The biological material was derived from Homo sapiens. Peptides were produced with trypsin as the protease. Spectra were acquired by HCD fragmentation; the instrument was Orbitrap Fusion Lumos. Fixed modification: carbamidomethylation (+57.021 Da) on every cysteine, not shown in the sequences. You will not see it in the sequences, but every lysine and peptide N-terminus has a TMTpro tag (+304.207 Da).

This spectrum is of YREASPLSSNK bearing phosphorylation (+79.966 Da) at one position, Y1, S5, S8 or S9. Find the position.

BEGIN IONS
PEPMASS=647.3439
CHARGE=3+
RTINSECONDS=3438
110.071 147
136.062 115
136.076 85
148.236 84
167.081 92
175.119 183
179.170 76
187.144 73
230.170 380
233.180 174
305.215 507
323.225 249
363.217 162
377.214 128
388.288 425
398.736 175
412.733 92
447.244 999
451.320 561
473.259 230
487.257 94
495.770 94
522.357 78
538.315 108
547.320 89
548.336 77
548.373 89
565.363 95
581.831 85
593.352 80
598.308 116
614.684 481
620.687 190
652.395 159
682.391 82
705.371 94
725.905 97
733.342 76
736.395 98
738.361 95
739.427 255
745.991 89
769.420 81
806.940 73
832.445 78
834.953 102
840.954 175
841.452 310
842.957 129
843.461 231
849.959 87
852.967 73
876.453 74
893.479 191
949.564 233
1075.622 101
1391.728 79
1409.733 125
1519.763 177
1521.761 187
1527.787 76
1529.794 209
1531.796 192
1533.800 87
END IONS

S5 accounts for y4 at 739.427 and y6 at 949.564, which S8 cannot do. Looking at b3++ at 377.214 and b4++ at 412.733, the match is with S5, not with Y1. Ion evidence (y3 at 652.395, y4 at 739.427 and y6 at 949.564) fits S5, not S9. Site = S5; peptide = YREAS[Phospho]PLSSNK.

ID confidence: firm, 99%
Fragment ions:
mz,ion
136.076,immonium Y
305.215,intact tag
377.214,b3++
412.733,b4++
447.244,b5-H3PO4++
451.320,y1
495.770,b6-H3PO4++
548.336,y2-NH3
565.363,y2
614.684,prec-H3PO4+++
652.395,y3
736.395,b3-NH3
739.427,y4
893.479,b5-H3PO4
949.564,y6
1391.728,b10-H3PO4